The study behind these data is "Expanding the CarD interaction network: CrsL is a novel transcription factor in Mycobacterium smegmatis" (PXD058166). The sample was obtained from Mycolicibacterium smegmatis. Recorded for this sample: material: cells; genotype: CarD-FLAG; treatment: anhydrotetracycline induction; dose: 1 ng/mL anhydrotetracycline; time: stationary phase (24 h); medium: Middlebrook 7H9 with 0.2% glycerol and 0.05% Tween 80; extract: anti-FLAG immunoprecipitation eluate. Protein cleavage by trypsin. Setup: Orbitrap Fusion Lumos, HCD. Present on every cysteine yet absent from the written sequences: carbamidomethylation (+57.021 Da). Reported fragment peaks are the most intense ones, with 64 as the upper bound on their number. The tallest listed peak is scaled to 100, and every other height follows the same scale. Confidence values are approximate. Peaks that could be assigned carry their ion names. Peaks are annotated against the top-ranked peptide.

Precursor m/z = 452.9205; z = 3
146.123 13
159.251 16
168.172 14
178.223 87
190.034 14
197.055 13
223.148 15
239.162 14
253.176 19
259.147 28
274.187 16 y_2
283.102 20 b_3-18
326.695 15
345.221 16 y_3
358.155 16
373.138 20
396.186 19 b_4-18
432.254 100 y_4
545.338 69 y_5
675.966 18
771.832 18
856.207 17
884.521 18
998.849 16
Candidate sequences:
1) EGNLIDGLISAVR	0.90
Modifications: none
Molecular formula: C58H101N17O20
Precursor mass error: -0.9 ppm
Bond coverage: 4 of 12
Neutral mass: 1355.740 Da